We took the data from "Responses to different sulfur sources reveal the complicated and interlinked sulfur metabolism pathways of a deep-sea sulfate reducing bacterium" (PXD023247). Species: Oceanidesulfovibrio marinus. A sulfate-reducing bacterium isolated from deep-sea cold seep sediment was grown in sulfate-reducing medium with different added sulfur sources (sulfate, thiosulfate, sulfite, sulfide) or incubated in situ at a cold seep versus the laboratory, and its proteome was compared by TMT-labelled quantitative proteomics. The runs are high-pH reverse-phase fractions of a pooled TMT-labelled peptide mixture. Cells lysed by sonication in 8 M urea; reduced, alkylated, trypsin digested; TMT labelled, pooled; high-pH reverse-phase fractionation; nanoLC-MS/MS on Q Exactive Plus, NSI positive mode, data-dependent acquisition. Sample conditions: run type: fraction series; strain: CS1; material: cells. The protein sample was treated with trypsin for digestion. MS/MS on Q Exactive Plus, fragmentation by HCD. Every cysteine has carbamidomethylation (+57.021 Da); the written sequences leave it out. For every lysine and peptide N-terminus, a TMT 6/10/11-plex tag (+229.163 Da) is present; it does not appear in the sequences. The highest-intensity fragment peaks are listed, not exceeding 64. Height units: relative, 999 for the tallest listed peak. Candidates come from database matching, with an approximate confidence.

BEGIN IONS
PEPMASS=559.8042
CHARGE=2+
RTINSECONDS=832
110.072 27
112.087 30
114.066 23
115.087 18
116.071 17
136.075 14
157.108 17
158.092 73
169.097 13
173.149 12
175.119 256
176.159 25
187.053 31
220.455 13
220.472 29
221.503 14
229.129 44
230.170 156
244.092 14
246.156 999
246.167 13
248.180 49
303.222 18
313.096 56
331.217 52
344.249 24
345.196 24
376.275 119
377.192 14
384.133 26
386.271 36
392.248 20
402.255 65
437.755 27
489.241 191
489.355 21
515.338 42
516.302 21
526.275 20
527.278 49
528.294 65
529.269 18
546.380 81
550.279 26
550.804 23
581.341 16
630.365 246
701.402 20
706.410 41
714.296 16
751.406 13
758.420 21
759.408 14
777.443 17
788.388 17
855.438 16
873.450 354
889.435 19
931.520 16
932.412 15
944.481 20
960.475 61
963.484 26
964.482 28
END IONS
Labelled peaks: {"imm. R-NH3": 112.087, "y1-H2O": 157.108, "y1-NH3": 158.092, "y1": 175.119, "y2-NH3": 229.129, "tag ion": 230.170, "int. DAG": 244.092, "y2": 246.156, "a1": 303.222, "b1": 331.217, "b2": 402.255, "y5": 489.241, "b3": 515.338, "b4": 630.365, "b5": 701.402, "b6": 758.420, "y8": 788.388, "b7-H2O": 855.438, "b7": 873.450, "b8": 944.481}
Leading candidate: TALDAGDAR
Certainty: near certain
Mods: only the fixed ones | Chemical formula: C43[13C]4H80N13[15N]O17 | Calculated mass: 1117.5930 Da | Bond coverage: 8 of 8 | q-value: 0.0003 | Precursor neutral mass: 1117.594 Da | Stretches of unproven order: none